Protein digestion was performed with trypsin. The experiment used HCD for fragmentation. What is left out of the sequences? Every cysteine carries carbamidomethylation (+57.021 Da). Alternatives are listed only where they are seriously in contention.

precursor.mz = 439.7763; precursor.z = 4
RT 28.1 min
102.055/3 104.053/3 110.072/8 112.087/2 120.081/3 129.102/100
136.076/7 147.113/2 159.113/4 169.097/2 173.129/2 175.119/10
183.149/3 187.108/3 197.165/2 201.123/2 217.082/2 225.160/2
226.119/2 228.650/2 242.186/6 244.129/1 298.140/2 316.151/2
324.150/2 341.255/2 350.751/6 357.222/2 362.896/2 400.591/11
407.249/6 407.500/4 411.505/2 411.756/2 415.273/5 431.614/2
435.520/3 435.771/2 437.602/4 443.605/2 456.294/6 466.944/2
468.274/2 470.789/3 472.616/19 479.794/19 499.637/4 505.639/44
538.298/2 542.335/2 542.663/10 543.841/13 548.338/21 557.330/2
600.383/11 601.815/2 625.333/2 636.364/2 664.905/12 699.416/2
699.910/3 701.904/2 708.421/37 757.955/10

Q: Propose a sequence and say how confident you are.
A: LKVSELKEELKKRR
Certainty: very strong
Alternatives: none found

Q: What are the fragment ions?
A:
175.119: y1
350.751: y5^2
415.273: y6^2
479.794: y7^2
543.841: y8^2
362.896: y8^3
600.383: y9^2
400.591: y9^3
664.905: y10^2
443.605: y10^3
708.421: y11^2
472.616: y11^3
757.955: y12^2
505.639: y12^3
548.338: y13^3
411.505: y13^4
242.186: b2
341.255: b3
557.330: b5
470.789: y7-18^2
699.416: y11-18^2
699.910: y11-17^2
225.160: b2-17
435.520: precursor-17^4
159.113: internal-VS-28
169.097: internal-VS-18
187.108: internal-VS
217.082: internal-SE
298.140: internal-VSE-18
316.151: internal-VSE
102.055: E immonium
112.087: R-17 immonium
411.756: y13^4 13C
435.771: precursor-17^4 13C